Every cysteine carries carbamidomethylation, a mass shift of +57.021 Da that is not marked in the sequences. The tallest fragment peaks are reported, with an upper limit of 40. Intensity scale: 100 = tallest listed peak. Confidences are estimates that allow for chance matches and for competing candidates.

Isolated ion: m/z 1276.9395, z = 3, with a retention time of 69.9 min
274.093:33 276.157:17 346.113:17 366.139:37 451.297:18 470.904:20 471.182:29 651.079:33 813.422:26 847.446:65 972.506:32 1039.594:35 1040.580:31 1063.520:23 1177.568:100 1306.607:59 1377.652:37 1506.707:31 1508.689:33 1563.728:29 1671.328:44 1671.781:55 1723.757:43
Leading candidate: SGGASEPLLPHQPSLETQLYCGQAEGGSEGPSTSGTLK via the M+1 peak
Assignment confidence: 0.40
Runners-up: SGGASEPLLPHQPSLETQLYCGQ[+0.9840]AEGGSEGPSTSGTLK (0.10); SGGASEPLLPHQPSLETQ[+0.9840]LYCGQAEGGSEGPSTSGTLK (0.05); SGGASEPLLPHQ[+0.9840]PSLETQLYCGQAEGGSEGPSTSGTLK (0.05)
Measured neutral mass: 3827.797 Da (M+1 peak)
Assignments (top candidate):
471.18: b6-18
847.45: y9
1063.52: y11
1177.57: y13
1306.61: y14
1377.65: y15
1508.69: y29^2

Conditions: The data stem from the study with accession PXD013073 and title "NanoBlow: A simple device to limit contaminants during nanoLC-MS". Organism of origin: Mus musculus. Sample details: material: brain tryptic digest; dose: 100 ng peptide injected. Digest: trypsin. Acquisition: HCD on Q Exactive.